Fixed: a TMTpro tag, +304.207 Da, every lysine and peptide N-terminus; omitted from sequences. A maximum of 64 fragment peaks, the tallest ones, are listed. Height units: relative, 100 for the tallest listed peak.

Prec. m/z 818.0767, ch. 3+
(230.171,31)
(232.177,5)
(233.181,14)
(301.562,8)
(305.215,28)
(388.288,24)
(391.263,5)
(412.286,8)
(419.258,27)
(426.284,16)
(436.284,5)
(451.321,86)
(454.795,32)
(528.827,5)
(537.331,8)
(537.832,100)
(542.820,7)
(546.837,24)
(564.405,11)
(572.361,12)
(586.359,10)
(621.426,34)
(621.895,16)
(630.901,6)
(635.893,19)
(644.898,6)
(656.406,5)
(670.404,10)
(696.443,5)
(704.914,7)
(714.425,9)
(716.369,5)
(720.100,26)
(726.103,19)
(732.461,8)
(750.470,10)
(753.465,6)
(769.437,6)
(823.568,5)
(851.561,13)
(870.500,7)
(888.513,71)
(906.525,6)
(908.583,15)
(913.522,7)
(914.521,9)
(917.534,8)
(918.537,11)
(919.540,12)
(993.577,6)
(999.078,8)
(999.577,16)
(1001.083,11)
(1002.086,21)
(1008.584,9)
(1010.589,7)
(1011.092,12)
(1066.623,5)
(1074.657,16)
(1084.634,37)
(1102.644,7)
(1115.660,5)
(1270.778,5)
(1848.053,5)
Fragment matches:
m/z 451.321: y1 +K
m/z 564.405: y2 +I
m/z 621.426: y3 +G
m/z 750.470: y4 +E
m/z 419.258: b1 +N
m/z 851.561: b2 +K
m/z 426.284: b2²⁺
m/z 908.583: b3 +G
m/z 454.795: b3²⁺
m/z 732.461: y4-H2O
m/z 1074.657: b5-H3PO4
m/z 537.832: b5-H3PO4²⁺
m/z 586.359: b6-H3PO4²⁺
m/z 1270.778: b7-H3PO4
m/z 635.893: b7-H3PO4²⁺
m/z 391.263: a1
m/z 823.568: a2
m/z 305.215: intact tag
Sequences that fit:
* NKGPS[Phospho]PVS[Phospho]S[Phospho]EGIK [98%]
Elemental formula: C79[13C]21H172N19[15N]6O38P3 | Theoretical neutral mass: 2451.2035 Da | Share of listed intensity explained: 44% | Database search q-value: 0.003 | Source protein: Solute carrier family 12 member 5 (Slc12a5, Q91V14) | Protein positions: 1040-1052 | Observed mass: 2451.208 Da

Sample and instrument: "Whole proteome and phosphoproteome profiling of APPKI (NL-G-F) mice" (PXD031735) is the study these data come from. Origin (species): Mus musculus. Experimental condition: material: brain. The digesting enzyme was trypsin. The mass spectrometer used was Q Exactive HF, with HCD as the fragmentation method.